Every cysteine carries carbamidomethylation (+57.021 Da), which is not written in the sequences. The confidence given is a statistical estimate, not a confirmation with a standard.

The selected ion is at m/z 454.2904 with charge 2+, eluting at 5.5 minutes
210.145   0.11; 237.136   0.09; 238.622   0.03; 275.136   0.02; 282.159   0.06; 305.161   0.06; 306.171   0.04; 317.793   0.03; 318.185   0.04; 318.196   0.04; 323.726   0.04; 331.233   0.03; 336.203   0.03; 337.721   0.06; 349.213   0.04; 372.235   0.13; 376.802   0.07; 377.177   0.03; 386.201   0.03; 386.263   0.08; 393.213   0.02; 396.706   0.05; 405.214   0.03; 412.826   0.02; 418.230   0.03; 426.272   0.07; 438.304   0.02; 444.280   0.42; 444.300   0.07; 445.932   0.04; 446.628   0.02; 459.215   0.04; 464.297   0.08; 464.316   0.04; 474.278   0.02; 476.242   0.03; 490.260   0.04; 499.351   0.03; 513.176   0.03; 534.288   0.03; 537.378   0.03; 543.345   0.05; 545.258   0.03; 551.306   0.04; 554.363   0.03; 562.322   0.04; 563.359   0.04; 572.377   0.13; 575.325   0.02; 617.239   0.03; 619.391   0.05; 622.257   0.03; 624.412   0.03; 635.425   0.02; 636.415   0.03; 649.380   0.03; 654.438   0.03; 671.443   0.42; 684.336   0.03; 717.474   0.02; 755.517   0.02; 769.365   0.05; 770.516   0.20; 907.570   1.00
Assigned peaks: y(4)+ at 444.280, y(5)+ +K at 572.377, y(6)+ +V at 671.443, y(7)+ +V at 770.516, b(2)+ +HV at 237.136, b(3)+ +V at 336.203, b(4)+ +K at 464.297, b(6)++ +PL at 337.721, y(4)-H2O+ at 426.272, y(5)-H2O+ at 554.363, b(3)-H2O+ at 318.196, b(5)-H2O+ at 543.345, b(7)-H2O++ at 372.235, prec+ at 907.570, internal VKPL at 438.304
Best hit: HVVKPLSK
ID confidence: confident
Competing matches: none
Modified residues: none; Elemental formula: C42H74N12O10; Calculated mass: 906.5651 Da; Precursor error: +1.3 ppm; Matched intensity: 60%; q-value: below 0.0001; From protein: Phosphoglycerate kinase (pgk, Q9L560); Location: 75-82; Observed mass: 906.566 Da

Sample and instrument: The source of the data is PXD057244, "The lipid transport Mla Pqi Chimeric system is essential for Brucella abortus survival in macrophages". The origin of the sample is Brucella abortus. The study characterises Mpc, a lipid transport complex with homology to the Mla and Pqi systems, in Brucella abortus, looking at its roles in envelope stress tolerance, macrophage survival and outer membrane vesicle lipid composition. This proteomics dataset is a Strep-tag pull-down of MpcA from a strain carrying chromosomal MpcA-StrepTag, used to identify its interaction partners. Conditions of this sample: material: cell lysate; extract: Strep-tag affinity pull-down of MpcA (MagStrep XT beads). Proteolysis was carried out with trypsin. Acquisition was done on timsTOF Pro.